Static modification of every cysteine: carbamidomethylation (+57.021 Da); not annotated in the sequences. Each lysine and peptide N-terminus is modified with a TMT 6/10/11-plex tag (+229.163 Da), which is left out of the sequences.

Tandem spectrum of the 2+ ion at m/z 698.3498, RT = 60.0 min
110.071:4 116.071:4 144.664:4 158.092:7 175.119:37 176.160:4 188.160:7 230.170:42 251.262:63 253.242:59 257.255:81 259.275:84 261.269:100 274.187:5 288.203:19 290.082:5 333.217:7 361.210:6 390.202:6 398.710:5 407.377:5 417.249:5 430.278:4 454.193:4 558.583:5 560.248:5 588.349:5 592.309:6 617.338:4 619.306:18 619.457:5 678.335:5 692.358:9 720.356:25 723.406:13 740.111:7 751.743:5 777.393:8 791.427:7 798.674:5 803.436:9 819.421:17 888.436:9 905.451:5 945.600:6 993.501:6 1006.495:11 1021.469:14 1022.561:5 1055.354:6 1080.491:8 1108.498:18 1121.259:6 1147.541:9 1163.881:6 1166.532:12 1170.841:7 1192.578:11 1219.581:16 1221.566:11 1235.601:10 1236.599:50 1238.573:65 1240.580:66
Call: CTQTVCEIR
Certainty: secure, 99%
Not ruled out: none close
PTMs: only the fixed ones
Precursor error: +0.1 ppm
Explained intensity: 24%
Bonds covered: 8 of 8
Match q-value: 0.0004
Neutral mass: 1394.685 Da
Residues whose order the peaks leave open: none
Peak annotations:
mz,ion
158.092,y1-NH3
175.119,y1
230.170,cleaved tag
288.203,y2
390.202,b1
417.249,y3
560.248,y4-NH3
619.306,b3
692.358,a4
720.356,b4
777.393,y6
791.427,a5
819.421,b5
888.436,y7-NH3
905.451,y7
1006.495,y8
1108.498,b7
1221.566,b8

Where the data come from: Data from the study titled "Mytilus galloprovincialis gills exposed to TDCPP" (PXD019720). Species sampled: Mytilus galloprovincialis. Sample conditions: run type: fraction series; material: gills; mixed conditions: control, solvent control (acetone) and TDCPP 10 µg/L at 7 and 28 days; extract: high pH reversed-phase peptide fraction; fraction: fraction 3. The proteins had been digested by trypsin. Analysis was carried out on LTQ Orbitrap Elite.